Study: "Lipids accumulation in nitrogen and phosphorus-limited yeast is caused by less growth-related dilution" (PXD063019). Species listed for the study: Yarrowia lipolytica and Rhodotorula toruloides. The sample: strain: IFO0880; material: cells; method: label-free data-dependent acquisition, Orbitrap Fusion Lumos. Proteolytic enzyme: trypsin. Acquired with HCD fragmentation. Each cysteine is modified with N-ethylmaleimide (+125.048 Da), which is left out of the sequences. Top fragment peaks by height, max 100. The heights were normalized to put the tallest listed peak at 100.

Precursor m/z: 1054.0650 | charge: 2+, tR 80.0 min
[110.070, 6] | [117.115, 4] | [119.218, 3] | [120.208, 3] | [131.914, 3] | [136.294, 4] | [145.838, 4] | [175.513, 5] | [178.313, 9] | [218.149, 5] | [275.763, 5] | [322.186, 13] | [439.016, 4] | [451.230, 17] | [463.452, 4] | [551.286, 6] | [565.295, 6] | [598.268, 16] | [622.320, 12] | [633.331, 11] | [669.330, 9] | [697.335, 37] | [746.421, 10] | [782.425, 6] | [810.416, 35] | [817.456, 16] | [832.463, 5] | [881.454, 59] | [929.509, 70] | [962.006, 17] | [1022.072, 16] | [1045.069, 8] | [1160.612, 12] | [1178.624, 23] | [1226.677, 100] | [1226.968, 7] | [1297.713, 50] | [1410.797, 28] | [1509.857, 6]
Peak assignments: 110.070 is immonium H, 218.149 is y2, 322.186 is b3, 451.230 is b4, 551.286 is y5, 565.295 is internal-PPIAAD, 598.268 is b5, 622.320 is y6, 633.331 is b6-CH4SO, 697.335 is b6, 746.421 is b7-CH4SO, 782.425 is a7, 810.416 is b7, 817.456 is b8-CH4SO, 832.463 is y8, 881.454 is b8, 929.509 is y9, 962.006 is y18(2+), 1022.072 is precursor-CH4SO(2+), 1045.069 is precursor-H2O(2+), 1160.612 is b11-H2O, 1178.624 is b11, 1226.677 is y12, 1297.713 is y13, 1410.797 is y14, 1509.857 is y15
Call: ALHEM(ox)VIAPSLPPIAADFAK, probability 0.99
Modifications: oxidation on M5 | Chemical formula: C97H155N23O27S | Calculated monoisotopic mass: 2106.1183 Da | Intensity explained: 90% | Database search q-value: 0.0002 | From protein: Acetolactate synthase (FGENESH: predicted gene_7.528, A0A0K3CI38) | Position in protein: 683-702 | Species: Rhodotorula toruloides | Order not fixed by the main ion series: A1-L2, P9-L11, P13-I14, A16-F18, A19-K20